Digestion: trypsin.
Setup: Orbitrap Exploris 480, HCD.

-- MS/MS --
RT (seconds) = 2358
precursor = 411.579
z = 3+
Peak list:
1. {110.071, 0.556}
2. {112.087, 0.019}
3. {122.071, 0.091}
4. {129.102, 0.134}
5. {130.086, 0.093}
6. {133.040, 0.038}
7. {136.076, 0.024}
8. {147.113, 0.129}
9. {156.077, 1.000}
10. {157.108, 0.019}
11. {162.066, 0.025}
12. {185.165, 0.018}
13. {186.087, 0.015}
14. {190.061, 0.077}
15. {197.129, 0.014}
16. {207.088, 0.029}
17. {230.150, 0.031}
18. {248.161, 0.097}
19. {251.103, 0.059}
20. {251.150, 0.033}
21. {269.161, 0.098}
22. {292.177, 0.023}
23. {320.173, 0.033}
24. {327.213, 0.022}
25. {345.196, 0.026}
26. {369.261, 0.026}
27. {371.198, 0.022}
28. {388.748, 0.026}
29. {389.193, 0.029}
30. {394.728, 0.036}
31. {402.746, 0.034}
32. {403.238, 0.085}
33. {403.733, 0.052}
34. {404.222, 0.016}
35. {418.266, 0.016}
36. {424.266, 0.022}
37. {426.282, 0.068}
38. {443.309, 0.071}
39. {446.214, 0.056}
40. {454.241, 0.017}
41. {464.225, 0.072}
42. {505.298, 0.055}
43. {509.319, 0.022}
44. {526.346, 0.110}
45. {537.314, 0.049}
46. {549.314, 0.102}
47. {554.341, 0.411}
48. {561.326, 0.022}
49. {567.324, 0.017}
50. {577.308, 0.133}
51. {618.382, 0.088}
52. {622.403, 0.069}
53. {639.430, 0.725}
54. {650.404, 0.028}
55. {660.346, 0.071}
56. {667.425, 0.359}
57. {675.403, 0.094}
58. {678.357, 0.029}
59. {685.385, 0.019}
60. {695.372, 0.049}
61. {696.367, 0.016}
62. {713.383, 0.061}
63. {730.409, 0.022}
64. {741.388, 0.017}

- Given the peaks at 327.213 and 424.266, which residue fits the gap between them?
  For a gap of 97.053, the match is proline (P), with residue mass 97.053.

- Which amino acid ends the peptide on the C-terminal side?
  K (lysine).

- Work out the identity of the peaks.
  147.11 = y1, 327.21 = b3, 424.27 = b4, 561.33 = b5, 345.20 = b6 2+, 394.73 = b7 2+, 129.10 = y1-H2O, 130.09 = y1-NH3, 110.07 = immonium H, 112.09 = immonium R-NH3

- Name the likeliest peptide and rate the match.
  {"RGIPHQVLNAK": 0.99}

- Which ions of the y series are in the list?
  y1.

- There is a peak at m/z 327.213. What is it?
  Identity of m/z 327.213: b3 - the first 3 residues (RGI), charge 1+.

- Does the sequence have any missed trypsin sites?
  1, located after R1.

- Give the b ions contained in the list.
  b3, b4, b5, b6 and b7.